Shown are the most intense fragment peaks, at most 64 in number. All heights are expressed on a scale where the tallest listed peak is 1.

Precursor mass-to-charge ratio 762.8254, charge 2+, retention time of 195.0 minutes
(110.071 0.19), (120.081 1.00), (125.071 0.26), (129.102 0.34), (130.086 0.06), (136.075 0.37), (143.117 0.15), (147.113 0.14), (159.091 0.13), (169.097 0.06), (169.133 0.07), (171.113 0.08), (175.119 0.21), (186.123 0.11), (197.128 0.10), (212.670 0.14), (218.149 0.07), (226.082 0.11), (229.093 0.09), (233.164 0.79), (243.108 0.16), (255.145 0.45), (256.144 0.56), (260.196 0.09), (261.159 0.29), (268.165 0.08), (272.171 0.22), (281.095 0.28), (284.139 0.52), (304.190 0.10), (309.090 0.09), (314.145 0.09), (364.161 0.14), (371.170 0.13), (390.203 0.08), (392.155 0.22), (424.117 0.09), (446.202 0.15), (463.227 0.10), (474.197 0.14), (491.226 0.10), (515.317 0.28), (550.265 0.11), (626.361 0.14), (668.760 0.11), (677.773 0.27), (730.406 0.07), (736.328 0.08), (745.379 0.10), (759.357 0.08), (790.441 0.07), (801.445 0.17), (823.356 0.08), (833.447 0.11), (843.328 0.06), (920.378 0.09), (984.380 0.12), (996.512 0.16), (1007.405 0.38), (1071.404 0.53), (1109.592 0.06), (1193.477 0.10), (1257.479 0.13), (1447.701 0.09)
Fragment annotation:
143.117: a2
159.091: imm W
171.113: b2
175.119: y1
268.165: b3
550.265: y4
668.760: y11-H2O²⁺
677.773: y11²⁺
736.328: y6
759.357: y7-CH4SO
823.356: y7
920.378: y8-CH4SO
984.380: y8
1007.405: y9-CH4SO
1071.404: y9
1257.479: y10
Likeliest peptide: GLPWSC(+58.01)SADEVM(+15.99)R (prob. 99%)
Molecular formula: C63H97N17O23S2 | Protein: Heterogeneous nuclear ribonucleoprotein H2 (HNRNPH2, U3EAJ2) | Location: 17-29 | Observed mass: 1523.636 Da

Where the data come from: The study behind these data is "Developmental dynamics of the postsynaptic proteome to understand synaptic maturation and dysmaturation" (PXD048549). Organisms in this study: Callithrix jacchus and Mus musculus. Sample conditions: health: normal; time: adult; extract: postsynaptic density fraction. Cleaved with trypsin. The peptide ions were fragmented by HCD; the mass spectrometer was Q Exactive HF-X.